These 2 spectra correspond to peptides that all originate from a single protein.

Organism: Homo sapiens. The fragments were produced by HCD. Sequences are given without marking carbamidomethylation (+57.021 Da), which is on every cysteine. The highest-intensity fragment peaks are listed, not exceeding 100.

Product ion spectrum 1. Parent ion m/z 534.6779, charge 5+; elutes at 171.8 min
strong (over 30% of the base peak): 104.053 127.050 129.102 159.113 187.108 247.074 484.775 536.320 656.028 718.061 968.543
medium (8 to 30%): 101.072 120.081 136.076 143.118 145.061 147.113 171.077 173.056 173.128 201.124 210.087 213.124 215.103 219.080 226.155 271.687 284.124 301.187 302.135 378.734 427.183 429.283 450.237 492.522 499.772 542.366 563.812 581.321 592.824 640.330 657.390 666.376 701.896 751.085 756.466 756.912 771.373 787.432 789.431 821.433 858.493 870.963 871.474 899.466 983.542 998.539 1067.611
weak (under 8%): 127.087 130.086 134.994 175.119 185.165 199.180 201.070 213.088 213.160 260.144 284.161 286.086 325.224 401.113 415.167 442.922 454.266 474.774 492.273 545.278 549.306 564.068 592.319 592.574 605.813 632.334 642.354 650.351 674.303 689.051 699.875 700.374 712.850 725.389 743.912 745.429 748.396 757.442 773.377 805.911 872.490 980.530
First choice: GDMDVSVPKVEGEMKVPDVDIKGPK
Estimated probability: 99%
Fragment ions:
147.113 y1
301.187 y3
429.283 y4
542.366 y5
271.687 y5++
657.390 y6
756.466 y7
378.734 y7++
968.543 y9
484.775 y9++
1067.611 y10
442.922 y12+++
756.912 y14++
821.433 y15++
870.963 y16++
983.542 y18++
656.028 y18+++
689.051 y19+++
718.061 y20+++
751.085 y21+++
789.431 y22+++
173.056 b2
129.102 y1-H2O
130.086 y1-NH3
226.155 y2-H2O
284.161 y3-NH3
748.396 y14-NH3++
286.086 b3-H2O
401.113 b4-H2O
145.061 a2
159.113 internal-VS-CO
187.108 internal-VS
213.088 internal-PD
215.103 internal-DV
219.080 internal-DM-CO
247.074 internal-DM
260.144 internal-MK
284.124 internal-DVS-H2O
302.135 internal-DVS
325.224 internal-VPK
427.183 internal-PDVD
454.266 internal-PKVE
640.330 internal-PKVEGE
104.053 immonium M

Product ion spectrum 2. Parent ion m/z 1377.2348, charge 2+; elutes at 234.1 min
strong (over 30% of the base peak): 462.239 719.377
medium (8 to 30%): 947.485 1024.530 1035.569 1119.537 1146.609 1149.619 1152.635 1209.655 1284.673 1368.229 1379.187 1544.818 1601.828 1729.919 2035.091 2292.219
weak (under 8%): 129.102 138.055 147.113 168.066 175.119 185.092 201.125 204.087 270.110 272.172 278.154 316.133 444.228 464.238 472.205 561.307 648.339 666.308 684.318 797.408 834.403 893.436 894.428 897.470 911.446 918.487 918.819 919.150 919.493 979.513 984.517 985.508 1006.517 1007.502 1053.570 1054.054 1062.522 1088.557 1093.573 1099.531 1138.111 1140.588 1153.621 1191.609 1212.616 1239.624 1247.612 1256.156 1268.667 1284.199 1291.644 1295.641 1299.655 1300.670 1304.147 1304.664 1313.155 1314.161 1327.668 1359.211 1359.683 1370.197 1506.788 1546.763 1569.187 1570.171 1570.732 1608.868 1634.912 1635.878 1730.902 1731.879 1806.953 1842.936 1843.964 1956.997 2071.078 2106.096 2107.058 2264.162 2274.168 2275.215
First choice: VSGPDLDLNLKGPSLKGDLDASVPSMK
Estimated probability: 90%
Fragment ions:
147.113 y1
278.154 y2
462.239 y4
561.307 y5
648.339 y6
719.377 y7
834.403 y8
947.485 y9
1062.522 y10
1119.537 y11
1247.612 y12
1544.818 y15
1601.828 y16
1729.919 y17
1035.569 y20++
1149.619 y22++
1327.668 y26++
684.318 b7
797.408 b8
911.446 b9
1024.530 b10
1152.635 b11
1209.655 b12
1506.788 b15
1634.912 b16
1806.953 b18
2035.091 b20
2106.096 b21
1053.570 b21++
2292.219 b23
1146.609 b23++
1304.147 b26++
129.102 y1-H2O
444.228 y4-H2O
666.308 b7-H2O
893.436 b9-H2O
894.428 b9-NH3
1006.517 b10-H2O
1007.502 b10-NH3
1088.557 b22-NH3++
2274.168 b23-H2O
2275.215 b23-NH3
1138.111 b23-NH3++
1295.641 b26-NH3++
1368.229 prec-H2O++
185.092 internal-PS
201.125 internal-SL
270.110 internal-GPD
316.133 internal-PSM

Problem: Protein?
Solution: Neuroblast differentiation-associated protein AHNAK (AHNAK, Q09666).